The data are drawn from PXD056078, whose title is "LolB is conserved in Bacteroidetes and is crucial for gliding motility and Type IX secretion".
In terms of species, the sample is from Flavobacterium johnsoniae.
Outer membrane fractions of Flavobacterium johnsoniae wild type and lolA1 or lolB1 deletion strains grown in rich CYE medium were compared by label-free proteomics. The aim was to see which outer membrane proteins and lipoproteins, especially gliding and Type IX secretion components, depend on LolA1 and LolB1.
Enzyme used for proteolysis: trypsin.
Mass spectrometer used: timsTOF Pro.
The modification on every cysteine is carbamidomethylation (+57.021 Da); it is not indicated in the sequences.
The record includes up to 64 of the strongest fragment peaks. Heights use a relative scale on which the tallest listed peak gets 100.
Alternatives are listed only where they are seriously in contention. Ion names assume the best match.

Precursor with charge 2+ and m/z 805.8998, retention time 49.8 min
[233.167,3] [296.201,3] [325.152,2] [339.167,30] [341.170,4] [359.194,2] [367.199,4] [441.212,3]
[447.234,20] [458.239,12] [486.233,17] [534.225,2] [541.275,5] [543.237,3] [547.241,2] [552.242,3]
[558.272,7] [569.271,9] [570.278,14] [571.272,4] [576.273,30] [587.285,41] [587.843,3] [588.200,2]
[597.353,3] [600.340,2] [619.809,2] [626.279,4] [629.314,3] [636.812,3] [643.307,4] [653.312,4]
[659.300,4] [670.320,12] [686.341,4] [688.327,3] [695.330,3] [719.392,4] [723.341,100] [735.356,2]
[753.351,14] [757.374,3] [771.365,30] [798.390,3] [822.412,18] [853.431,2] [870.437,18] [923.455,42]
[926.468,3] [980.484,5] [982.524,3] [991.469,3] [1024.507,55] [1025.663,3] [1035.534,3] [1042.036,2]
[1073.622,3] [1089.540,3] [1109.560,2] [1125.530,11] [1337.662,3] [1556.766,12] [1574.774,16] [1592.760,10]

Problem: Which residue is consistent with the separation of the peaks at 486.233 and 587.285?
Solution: It works out to 101.052, which fits threonine (T) (residue mass 101.048).

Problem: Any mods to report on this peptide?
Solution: Yes, it has cyclisation to pyroglutamate on the N-terminus.

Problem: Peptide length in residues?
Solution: 14 residues long.

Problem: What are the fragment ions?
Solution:
723.341,y_6+
1024.507,y_9+
923.455,y_8+
587.285,b_5+
339.167,b_3+
771.365,b_7-H2O+
576.273,y_5+
447.234,y_4+
870.437,b_8-H2O+
822.412,y_7+
486.233,b_4+
670.320,b_6-H2O+
458.239,a_4+
569.271,b_5-H2O+
558.272,y_5-H2O+
688.327,b_6+
1035.534,b_9+
636.812,y_11++

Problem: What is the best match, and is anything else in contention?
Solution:
1) [Gln->pyro-Glu]-QINFTTTVFESQGR - 99%

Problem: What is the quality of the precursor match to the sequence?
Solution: With a calculated m/z of 805.8941, the error comes to +7.1 ppm.

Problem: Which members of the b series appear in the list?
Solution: b3, b4, b5, b6 and b9.

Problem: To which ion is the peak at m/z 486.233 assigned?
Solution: The identity of the m/z 486.233 peak is b_4+: the first 4 residues (QINF), charge 1+.

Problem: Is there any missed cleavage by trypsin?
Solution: No, none.